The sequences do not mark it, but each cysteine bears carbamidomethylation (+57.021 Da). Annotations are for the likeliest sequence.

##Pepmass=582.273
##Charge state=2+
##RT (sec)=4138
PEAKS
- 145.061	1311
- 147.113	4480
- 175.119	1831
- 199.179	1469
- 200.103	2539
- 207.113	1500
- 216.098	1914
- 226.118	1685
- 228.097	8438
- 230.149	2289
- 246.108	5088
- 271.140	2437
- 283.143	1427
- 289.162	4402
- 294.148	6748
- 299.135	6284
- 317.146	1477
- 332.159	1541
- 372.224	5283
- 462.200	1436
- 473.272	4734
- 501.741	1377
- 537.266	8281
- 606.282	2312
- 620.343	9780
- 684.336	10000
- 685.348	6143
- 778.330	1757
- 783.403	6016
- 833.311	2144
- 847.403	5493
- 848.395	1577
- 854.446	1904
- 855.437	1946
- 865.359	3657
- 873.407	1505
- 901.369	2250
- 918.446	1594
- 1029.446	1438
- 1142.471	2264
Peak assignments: y1 +K (147.11), y2 +M(ox) (294.15), y5 +GSV (537.27), y6 +F (684.34), y7 +Y (847.40), y8 +A (918.45), b2 +SG (145.06), b3 +T (246.11), b4 +A (317.15), y2-CH4SO (230.15), y5-CH4SO (473.27), y6-CH4SO (620.34), y7-CH4SO (783.40), y8-CH4SO (854.45), y9-NH3 2+ (501.74), b3-H2O (228.10), b4-H2O (299.14), b5-H2O (462.20)
Top hit: SGTAYFGSVM(ox)K
Probability correct: 0.99
Chemical formula: C51H78N12O17S | Monoisotopic mass: 1162.5329 Da | Share of listed intensity explained: 62% | Bond coverage: 7 of 10 | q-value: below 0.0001 | Source protein: Uncharacterized protein (B9G79_06935, A0A1Z3ND89) | Species: Bdellovibrio bacteriovorus | Measured neutral mass: 1162.531 Da

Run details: Conditions of this sample: organism: Bdellovibrio bacteriovorus; material: cells; extract: whole cell extract; method: Q Exactive, HCD, 120 min gradient. Proteins were cut into peptides with trypsin. For these spectra the fragmentation method was HCD.